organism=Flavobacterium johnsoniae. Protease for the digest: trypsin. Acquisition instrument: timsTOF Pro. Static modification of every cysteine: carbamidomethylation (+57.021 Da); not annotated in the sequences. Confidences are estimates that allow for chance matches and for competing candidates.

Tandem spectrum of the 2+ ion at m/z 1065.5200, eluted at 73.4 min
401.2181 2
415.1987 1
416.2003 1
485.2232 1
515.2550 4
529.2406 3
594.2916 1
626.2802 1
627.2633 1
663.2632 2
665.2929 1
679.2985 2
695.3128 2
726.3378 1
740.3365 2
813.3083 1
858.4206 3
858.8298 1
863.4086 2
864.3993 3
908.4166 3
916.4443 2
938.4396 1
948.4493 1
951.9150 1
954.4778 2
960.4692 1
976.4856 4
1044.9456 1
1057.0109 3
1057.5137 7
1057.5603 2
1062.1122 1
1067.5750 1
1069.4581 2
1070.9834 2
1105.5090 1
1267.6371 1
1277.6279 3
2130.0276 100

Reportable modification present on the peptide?
Negative.

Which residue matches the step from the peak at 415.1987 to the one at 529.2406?
That is a gap of 114.0419, so it matches asparagine (N) (residue mass 114.0429).

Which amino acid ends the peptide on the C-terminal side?
R = arginine.

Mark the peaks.
401.22 is y3; 515.26 is y4; 863.41 is y7; 976.49 is y8; 1105.51 is y9; 1277.63 is y11; 858.42 is y15^2; 415.20 is b3; 529.24 is b4; 740.34 is b6; 954.48 is b8; 1267.64 is b11; 1057.01 is precursor-NH3^2; 2130.03 is precursor; 1057.51 is precursor-NH3^2 iso1

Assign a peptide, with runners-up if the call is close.
IWDNPNLTAELNAYNPER (prob. 0.99)

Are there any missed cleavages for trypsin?
It has none.

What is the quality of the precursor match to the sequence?
Referenced to the computed m/z of 1065.5162, the error is +3.6 ppm.

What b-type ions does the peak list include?
b3, b4, b6, b8 and b11.